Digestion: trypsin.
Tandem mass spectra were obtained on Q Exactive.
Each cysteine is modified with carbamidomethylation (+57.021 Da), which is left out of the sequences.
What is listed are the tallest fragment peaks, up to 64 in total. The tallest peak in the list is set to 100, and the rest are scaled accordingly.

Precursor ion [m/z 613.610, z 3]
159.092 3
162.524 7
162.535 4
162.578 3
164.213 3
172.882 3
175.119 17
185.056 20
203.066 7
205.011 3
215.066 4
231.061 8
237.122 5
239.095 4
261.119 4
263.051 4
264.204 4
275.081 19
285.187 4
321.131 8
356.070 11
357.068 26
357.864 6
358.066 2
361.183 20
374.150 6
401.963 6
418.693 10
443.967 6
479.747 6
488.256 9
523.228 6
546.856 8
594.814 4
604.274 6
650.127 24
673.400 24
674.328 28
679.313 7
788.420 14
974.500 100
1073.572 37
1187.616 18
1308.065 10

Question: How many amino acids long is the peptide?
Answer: It has 15 residues.

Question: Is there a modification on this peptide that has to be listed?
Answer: No, none.

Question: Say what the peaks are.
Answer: 159.092 = W immonium | 175.119 = y1 | 203.066 = a2 | 231.061 = b2 | 275.081 = NC internal | 361.183 = y3 | 374.150 = CNV internal | 673.400 = y6 | 674.328 = y11^2 | 788.420 = y7 | 974.500 = y8 | 1073.572 = y9 | 1187.616 = y10

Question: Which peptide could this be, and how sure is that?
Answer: DDFNCNVWDALKADR, confident, 99%

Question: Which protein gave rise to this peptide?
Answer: Guanine nucleotide-binding protein G(I)/G(S)/G(T) subunit beta-1-like (LOC113050130, A0A6P6K894, Carassius auratus), residues 290 to 304; it is shared, with other genes numbering 2.

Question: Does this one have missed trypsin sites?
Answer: 1, namely after K12.

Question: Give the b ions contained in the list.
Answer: b2.